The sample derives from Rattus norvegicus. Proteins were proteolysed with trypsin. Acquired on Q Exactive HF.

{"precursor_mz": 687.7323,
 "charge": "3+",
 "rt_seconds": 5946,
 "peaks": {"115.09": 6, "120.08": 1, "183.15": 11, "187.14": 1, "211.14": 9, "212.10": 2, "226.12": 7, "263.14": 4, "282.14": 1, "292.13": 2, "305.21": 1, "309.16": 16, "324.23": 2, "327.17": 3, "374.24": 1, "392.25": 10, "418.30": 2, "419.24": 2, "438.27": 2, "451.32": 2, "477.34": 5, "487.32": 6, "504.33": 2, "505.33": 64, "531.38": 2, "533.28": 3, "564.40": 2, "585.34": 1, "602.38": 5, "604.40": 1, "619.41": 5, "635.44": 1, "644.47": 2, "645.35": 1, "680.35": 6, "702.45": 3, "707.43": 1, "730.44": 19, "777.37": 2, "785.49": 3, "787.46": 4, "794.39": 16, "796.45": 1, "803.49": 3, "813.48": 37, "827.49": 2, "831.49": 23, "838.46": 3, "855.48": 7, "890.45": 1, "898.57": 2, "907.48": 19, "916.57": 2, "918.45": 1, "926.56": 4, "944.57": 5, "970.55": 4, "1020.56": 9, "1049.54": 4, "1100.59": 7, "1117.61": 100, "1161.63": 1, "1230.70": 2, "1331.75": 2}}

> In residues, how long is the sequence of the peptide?
Peptide length = 15 residues.

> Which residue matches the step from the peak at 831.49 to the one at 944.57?
gap=113.08; residue=leucine or isoleucine (L/I); residue mass=113.08

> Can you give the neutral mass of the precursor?
The value is 2060.175 Da, the product of (m/z − 1.00728) and 3.

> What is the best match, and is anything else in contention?
- (tmtpro)-SLPQTIPLLNFNRPF (confidence 99%)

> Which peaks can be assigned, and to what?
- 263.14: y2
- 419.24: y3
- 533.28: y4
- 680.35: y5
- 794.39: y6
- 907.48: y7
- 1020.56: y8
- 1117.61: y9
- 1230.70: y10
- 1331.75: y11
- 392.25: b1
- 505.33: b2
- 602.38: b3
- 730.44: b4
- 831.49: b5
- 944.57: b6
- 777.37: y6-NH3
- 890.45: y7-NH3
- 1100.59: y9-NH3
- 487.32: b2-H2O
- 813.48: b5-H2O
- 926.56: b6-H2O
- 477.34: a2
- 702.45: a4
- 803.49: a5
- 916.57: a6
- 183.15: internal LP-CO
- 211.14: internal LP
- 226.12: internal PQ
- 309.16: internal PQT-H2O
- 324.23: internal IPL
- 327.17: internal PQT
- 438.27: internal PLLN
- 585.34: internal PLLNF
- 120.08: F immonium
- 305.21: cleaved tag

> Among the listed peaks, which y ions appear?
y2, y3, y4, y5, y6, y7, y8, y9, y10 and y11.

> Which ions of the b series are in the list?
b1, b2, b3, b4, b5 and b6.

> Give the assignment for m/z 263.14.
m/z 263.14 corresponds to y2, i.e. the last 2 residues (PF), charge 1+.